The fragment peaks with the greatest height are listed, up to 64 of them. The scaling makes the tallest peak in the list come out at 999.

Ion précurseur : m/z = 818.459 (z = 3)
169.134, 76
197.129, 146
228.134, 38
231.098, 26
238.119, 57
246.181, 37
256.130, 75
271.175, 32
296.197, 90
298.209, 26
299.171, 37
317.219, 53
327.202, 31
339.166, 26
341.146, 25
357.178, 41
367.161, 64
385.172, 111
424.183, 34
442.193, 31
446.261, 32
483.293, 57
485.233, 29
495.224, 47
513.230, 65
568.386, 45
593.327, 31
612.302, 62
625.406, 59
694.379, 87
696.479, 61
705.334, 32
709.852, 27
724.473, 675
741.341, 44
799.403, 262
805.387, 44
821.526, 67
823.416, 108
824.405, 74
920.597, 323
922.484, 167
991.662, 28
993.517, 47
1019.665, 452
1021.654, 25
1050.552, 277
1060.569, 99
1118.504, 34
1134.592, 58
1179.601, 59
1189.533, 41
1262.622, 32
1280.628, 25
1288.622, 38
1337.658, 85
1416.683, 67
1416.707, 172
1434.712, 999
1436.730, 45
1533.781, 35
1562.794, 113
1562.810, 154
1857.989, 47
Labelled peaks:
ion	m/z
y2	246.18
y3	317.22
y4	446.26
y5	593.33
y6	694.38
y7	823.42
y8	922.48
y9	993.52
y10	1050.55
y11	1179.60
y12	1280.63
y13	1337.66
y14	1434.71
y15	1533.78
b6	568.39
b7	625.41
b8	724.47
b9	821.53
b10	920.60
b11	1019.67
y12-H2O	1262.62
y14-H2O	1416.71
b3-NH3	296.20
b22-NH3++	1060.57
a8	696.48
a11	991.66
int. VP-CO	169.13
int. VP	197.13
int. AGV	228.13
int. TE	231.10
int. PGT-H2O	238.12
int. PGT	256.13
int. AAGV	299.17
int. AIAA	327.20
int. EGAV	357.18
int. PGTE	385.17
int. PGTEG	442.19
int. PGTEGA	513.23
Interpretation: KLAIAAGVPVVPGTEGAVETFEAVK, probability 0.99
Monoisotopic mass: 2452.3577 Da
Share of listed intensity explained: 76%
Backbone bonds with an ion: 18 of 24
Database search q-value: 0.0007
Measured neutral mass: 2452.355 Da
Order not fixed by the main ion series: K1-A6, V24-K25

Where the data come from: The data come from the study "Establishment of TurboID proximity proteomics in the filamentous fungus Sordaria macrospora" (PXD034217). The sample is from Sordaria macrospora. Conditions of this sample: material: mycelium; medium: Sordaria Westergaard's medium with 50 nM biotin and 40 mg/L arginine; time: 4 days growth; treatment: biotin boost 10 µM, 30 min; extract: biotin affinity purification (Strep-Tactin). Protease used: trypsin. The peptides were measured on Q Exactive HF. Processing: isotope clusters collapsed and converted to charge 1; other peaks left as measured.